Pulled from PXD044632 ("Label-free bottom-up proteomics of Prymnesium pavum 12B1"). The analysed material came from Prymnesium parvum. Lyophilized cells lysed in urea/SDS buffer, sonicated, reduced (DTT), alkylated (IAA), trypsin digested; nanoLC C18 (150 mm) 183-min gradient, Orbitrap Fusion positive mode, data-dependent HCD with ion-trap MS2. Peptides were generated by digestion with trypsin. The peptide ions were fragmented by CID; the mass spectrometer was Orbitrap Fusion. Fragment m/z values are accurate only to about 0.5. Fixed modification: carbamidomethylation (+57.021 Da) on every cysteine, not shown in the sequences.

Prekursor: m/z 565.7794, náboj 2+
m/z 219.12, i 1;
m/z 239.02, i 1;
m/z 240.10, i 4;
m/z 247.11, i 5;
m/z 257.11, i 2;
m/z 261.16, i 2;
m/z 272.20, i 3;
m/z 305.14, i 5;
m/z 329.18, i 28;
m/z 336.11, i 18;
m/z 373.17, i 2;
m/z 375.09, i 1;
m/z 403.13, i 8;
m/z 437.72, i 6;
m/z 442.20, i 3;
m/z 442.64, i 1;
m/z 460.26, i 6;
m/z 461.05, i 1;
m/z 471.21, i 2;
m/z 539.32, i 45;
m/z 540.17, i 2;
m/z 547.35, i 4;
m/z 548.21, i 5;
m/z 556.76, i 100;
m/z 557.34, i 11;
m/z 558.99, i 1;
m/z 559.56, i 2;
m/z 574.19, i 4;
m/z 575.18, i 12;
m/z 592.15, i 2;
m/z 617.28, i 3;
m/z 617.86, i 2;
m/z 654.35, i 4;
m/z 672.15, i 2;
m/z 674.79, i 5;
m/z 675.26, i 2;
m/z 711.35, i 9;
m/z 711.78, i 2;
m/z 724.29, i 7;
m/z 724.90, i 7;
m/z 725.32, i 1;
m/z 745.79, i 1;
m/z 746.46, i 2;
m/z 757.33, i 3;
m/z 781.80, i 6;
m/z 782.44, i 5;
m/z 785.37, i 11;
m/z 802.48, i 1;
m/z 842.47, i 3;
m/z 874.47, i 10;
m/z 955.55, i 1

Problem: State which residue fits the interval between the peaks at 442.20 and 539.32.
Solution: Peak-to-peak difference 97.12; matches proline (P), residue mass 97.05.

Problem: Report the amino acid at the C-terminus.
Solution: The residue is arginine (R).

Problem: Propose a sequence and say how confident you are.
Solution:
1) QQYGDPLGPR [very high]

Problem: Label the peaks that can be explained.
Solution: 272.20 is y2; 329.18 is y3; 442.20 is y4; 539.32 is y5; 654.35 is y6; 711.35 is y7; 874.47 is y8; 437.72 is y8 2+; 257.11 is b2; 592.15 is b5; 240.10 is b2-NH3; 403.13 is b3-NH3; 460.26 is b4-NH3; 574.19 is b5-H2O; 575.18 is b5-NH3; 785.37 is b7-NH3; 842.47 is b8-NH3; 556.76 is precursor-H2O 2+; 540.17 is y5 isotope

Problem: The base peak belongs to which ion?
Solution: m/z 556.76 represents precursor-H2O 2+, namely the whole peptide after loss of water.

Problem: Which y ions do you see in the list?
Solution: y2, y3, y4, y5, y6, y7 and y8.